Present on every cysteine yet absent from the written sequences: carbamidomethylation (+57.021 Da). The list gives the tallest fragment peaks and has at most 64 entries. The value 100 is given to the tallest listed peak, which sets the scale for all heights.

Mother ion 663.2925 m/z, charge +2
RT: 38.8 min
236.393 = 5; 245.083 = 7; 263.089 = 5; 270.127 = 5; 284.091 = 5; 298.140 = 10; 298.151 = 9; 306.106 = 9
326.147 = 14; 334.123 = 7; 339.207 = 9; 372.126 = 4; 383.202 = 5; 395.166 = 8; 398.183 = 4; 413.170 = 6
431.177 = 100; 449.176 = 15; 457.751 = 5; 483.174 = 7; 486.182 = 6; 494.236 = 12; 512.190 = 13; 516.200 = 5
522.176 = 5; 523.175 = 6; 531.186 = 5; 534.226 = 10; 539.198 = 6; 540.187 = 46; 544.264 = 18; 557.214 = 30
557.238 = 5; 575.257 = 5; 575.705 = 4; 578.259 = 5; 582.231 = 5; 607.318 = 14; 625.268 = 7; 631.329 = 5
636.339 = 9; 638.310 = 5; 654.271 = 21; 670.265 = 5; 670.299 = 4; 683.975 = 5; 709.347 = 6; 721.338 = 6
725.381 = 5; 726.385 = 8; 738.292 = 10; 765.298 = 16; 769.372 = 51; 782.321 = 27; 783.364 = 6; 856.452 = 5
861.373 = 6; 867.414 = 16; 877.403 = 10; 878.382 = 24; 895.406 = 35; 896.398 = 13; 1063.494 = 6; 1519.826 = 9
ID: ACGPGNPQLPAED (firm, 99%)
Modified residues: only the fixed ones
Calculated monoisotopic mass: 1324.5718 Da
Mass error: -1.0 ppm
Explained intensity: 64%
Cleavages seen: 6 of 12
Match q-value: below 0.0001
Neutral mass: 1324.570 Da
Stretches of unproven order: A1-N6, E12-D13
Peak identities:
236.393 = 5 (none); 245.083 = 7 (none); 263.089 = 5 (y2); 270.127 = 5 (none); 284.091 = 5 (none); 298.140 = 10 (int PAE); 298.151 = 9 (none); 306.106 = 9 (none)
326.147 = 14 (int GPGN); 334.123 = 7 (y3); 339.207 = 9 (none); 372.126 = 4 (none); 383.202 = 5 (none); 395.166 = 8 (none); 398.183 = 4 (none); 413.170 = 6 (y4-H2O)
431.177 = 100 (y4); 449.176 = 15 (none); 457.751 = 5 (none); 483.174 = 7 (none); 486.182 = 6 (none); 494.236 = 12 (int PGNPQ); 512.190 = 13 (none); 516.200 = 5 (none)
522.176 = 5 (none); 523.175 = 6 (none); 531.186 = 5 (none); 534.226 = 10 (none); 539.198 = 6 (b6-H2O); 540.187 = 46 (b6-NH3); 544.264 = 18 (y5); 557.214 = 30 (b6)
557.238 = 5 (none); 575.257 = 5 (none); 575.705 = 4 (none); 578.259 = 5 (none); 582.231 = 5 (none); 607.318 = 14 (int PGNPQL); 625.268 = 7 (none); 631.329 = 5 (none)
636.339 = 9 (int PQLPAE); 638.310 = 5 (none); 654.271 = 21 (b7); 670.265 = 5 (none); 670.299 = 4 (none); 683.975 = 5 (none); 709.347 = 6 (none); 721.338 = 6 (none)
725.381 = 5 (none); 726.385 = 8 (none); 738.292 = 10 (none); 765.298 = 16 (b8-NH3); 769.372 = 51 (y7); 782.321 = 27 (b8); 783.364 = 6 (none); 856.452 = 5 (none)
861.373 = 6 (none); 867.414 = 16 (a9); 877.403 = 10 (b9-H2O); 878.382 = 24 (b9-NH3); 895.406 = 35 (b9); 896.398 = 13 (none); 1063.494 = 6 (b11); 1519.826 = 9 (none)

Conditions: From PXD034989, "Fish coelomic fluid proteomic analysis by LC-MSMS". Digestion protease: trypsin. Analysis was carried out on timsTOF Pro.